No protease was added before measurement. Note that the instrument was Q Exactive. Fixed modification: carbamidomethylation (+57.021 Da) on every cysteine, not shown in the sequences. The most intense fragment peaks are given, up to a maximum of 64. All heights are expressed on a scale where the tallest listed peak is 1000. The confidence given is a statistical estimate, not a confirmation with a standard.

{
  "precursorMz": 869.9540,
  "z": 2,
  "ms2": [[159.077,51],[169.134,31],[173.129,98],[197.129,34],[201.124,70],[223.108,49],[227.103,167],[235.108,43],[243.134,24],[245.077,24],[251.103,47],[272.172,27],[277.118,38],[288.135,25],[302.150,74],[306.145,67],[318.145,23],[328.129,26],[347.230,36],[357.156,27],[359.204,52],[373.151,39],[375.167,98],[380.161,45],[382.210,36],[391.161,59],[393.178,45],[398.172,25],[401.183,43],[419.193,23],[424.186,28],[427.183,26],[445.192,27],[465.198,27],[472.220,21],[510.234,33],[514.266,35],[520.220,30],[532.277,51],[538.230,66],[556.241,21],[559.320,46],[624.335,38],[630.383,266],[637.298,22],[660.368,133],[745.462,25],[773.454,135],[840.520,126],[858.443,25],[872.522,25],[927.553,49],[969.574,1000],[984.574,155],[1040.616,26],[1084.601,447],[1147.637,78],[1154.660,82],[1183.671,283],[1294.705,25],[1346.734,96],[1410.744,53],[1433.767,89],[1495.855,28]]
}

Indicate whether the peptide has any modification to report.
No.

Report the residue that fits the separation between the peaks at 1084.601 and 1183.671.
The residue mass of valine (V) is 99.068, which matches the gap of 99.070.

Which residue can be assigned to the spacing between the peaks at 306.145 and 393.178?
Spacing 87.033 -> serine (S), residue mass 87.032.

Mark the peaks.
- y2, 272.172
- y3, 359.204
- y5, 559.320
- y6, 660.368
- y7, 773.454
- y8, 872.522
- y9, 969.574
- y10, 1084.601
- y11, 1183.671
- y12, 1346.734
- y13, 1433.767
- b2, 159.077
- b3, 306.145
- b4, 393.178
- b5, 556.241
- b3-H2O, 288.135
- b4-H2O, 375.167
- b5-H2O, 538.230
- b6-H2O, 637.298
- int PV-CO, 169.134
- int SI-CO, 173.129
- int PV, 197.129
- int SI, 201.124
- int SY-CO, 223.108
- int FS, 235.108
- int SY, 251.103
- int FSY-H2O, 380.161
- int FSY, 398.172
- int SYVD, 465.198

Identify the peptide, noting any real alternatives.
#1 SAFSYVDPVITSISPR | confident, 99%

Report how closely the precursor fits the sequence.
Calculation gives m/z 869.9542, hence an error of -0.2 ppm.